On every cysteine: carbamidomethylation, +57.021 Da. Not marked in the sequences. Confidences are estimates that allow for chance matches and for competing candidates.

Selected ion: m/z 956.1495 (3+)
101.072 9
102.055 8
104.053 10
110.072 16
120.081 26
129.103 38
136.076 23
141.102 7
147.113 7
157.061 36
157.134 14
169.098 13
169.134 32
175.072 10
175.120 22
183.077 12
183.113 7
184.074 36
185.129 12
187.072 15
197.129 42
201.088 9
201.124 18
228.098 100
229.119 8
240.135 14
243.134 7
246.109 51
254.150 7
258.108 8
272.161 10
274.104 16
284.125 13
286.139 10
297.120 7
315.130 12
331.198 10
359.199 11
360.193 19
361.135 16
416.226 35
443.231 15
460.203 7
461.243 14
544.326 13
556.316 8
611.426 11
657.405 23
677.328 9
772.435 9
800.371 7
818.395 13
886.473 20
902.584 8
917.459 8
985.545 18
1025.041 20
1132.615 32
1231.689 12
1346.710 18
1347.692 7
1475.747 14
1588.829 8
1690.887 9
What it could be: {"SSALSSGEVPVYTLEDVFVNDIKGPSR": "99%"}
Molecular formula: C126H200N32O44 | Monoisotopic mass: 2865.4396 Da | Bonds covered: 16 of 26 | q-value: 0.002 | Order taken from the database: S5-V9, P10-T13, G24-S26
Matched peaks: {"b3-H2O": 228.10, "b3": 246.11, "VP internal": 197.13, "b2-H2O": 157.06, "y4": 416.23, "y10": 1132.62, "VP-CO internal": 169.13, "F immonium": 120.08, "Y immonium": 136.08, "y6": 657.41, "y1": 175.12, "y18++": 1025.04, "y8": 886.47, "PVY internal": 360.19, "y9": 985.55, "LS internal": 201.12, "y12": 1346.71, "SSGE internal": 361.14, "SGE internal": 274.10, "GE internal": 187.07, "AL-CO internal": 157.13, "y13": 1475.75, "PVYT internal": 461.24, "y5": 544.33, "b9": 818.40, "AL internal": 185.13, "y11": 1231.69, "b4": 359.20, "GEV internal": 286.14, "SAL internal": 272.16, "a4": 331.20, "b2": 175.07, "y7": 772.44, "y14": 1588.83, "E immonium": 102.06, "EV internal": 229.12, "b9-H2O": 800.37, "LE internal": 243.13, "LS-H2O internal": 183.11, "SAL-H2O internal": 254.15}

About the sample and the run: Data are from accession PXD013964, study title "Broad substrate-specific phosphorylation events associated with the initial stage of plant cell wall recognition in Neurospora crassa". Sample organism: Neurospora crassa. The sample: strain: FGSC 2489; genotype: wild type; medium: Vogel's salts, pre-grown on 2% sucrose; treatment: D-galacturonic acid + L-rhamnose; dose: 1 mM each; time: 2 minute. The proteins were cleaved with trypsin. These spectra were measured on Q Exactive.